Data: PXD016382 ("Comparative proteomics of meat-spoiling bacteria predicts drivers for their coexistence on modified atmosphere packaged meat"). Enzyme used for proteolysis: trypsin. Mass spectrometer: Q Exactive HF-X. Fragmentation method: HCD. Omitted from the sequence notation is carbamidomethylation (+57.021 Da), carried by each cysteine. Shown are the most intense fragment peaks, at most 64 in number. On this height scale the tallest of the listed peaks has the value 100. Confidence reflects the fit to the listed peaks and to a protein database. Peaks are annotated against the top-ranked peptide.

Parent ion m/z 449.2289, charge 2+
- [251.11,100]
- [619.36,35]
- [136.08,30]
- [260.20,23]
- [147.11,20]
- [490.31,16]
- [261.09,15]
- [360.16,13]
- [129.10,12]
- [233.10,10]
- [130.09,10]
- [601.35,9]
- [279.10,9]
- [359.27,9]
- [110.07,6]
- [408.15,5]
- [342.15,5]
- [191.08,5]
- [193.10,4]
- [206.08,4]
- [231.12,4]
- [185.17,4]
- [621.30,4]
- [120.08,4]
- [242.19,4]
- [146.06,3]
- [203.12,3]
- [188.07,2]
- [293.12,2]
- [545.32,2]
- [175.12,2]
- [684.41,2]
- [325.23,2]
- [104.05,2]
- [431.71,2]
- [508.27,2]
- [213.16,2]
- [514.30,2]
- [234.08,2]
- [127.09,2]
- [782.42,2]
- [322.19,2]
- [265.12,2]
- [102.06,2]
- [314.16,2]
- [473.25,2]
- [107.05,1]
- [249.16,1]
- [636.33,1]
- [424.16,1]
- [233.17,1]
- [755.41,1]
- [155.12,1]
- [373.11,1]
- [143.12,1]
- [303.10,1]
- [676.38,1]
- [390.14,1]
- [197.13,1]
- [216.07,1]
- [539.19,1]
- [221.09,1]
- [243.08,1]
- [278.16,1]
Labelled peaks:
y1 +K	147.11
y2 +L	260.20
y3 +V	359.27
y4 +M	490.31
y5 +E	619.36
y6 +Y	782.42
b2 +DY	279.10
b3 +E	408.15
b4 +M	539.19
y1-H2O	129.10
y1-NH3	130.09
y2-H2O	242.19
y5-H2O	601.35
b2-H2O	261.09
b3-H2O	390.14
a2	251.11
internal VL-CO	185.17
internal MV-CO	203.12
internal VL	213.16
internal MV	231.12
internal YE-CO	265.12
internal YE	293.12
internal EMV-H2O	342.15
internal EMV	360.16
internal YEM	424.16
internal EMVL	473.25
immonium E	102.06
immonium M	104.05
immonium Y	136.08
Peptide matches:
1. DYEMVLK | 99%
Mods: none; Molecular formula: C40H64N8O13S; Calculated mass: 896.4314 Da; Share of listed intensity explained: 81%; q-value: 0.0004